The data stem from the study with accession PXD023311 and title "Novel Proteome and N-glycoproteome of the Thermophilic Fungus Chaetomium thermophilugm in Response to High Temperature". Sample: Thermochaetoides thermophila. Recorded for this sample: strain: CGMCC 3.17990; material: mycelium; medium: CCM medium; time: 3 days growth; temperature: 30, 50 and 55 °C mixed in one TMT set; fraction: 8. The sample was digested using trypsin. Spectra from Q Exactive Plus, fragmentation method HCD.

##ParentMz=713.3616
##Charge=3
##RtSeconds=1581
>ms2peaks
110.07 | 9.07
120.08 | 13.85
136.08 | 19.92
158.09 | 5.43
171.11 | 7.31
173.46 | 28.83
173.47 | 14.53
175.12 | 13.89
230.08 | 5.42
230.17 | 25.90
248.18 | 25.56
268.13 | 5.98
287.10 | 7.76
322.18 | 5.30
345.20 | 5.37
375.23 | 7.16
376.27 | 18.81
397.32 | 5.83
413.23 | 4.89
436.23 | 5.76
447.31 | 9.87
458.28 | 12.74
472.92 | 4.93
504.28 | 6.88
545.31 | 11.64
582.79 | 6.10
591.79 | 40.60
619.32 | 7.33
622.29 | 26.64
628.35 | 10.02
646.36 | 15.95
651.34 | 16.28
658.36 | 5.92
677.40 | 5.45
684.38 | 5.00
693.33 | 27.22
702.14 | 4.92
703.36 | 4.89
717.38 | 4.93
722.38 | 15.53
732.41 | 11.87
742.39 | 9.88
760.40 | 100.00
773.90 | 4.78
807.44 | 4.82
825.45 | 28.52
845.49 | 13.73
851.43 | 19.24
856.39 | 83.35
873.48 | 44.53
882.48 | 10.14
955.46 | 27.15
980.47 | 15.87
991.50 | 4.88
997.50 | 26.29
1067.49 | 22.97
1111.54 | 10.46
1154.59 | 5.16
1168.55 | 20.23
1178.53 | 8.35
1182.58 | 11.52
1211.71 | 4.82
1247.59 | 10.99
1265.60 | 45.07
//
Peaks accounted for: y1 = 175.12 | y3 = 375.23 | y4 = 504.28 | y5 = 651.34 | y6 = 722.38 | y7 = 851.43 | y8 = 980.47 | y9 = 1067.49 | y10 = 1168.55 | y11 = 1265.60 | b1 = 345.20 | b2 = 458.28 | b3 = 545.31 | b4 = 646.36 | b5 = 760.40 | b6 = 873.48 | y1-NH3 = 158.09 | y11-H2O = 1247.59 | b4-H2O = 628.35 | b5-H2O = 742.39 | a5 = 732.41 | a6 = 845.49 | imm F = 120.08 | tag ion = 230.17
Peptide call: [+229.1629]-DISTNLPTSEEAFELSR - confident
Modified residues: a TMT 6/10/11-plex tag on the N-terminus
Chemical formula: C89[13C]4H149N22[15N]O34
Monoisotopic mass: 2137.0742 Da
Mass error: -5.2 ppm
Cleavages seen: 15 of 16
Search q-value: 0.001
Protein match: Zn(2)-C6 fungal-type domain-containing protein (CTHT_0010020, G0S0H3)
Residues: 386-402
Species: Chaetomium thermophilum
Measured neutral mass: 2137.063 Da
Order not fixed by the main ion series: L15-S16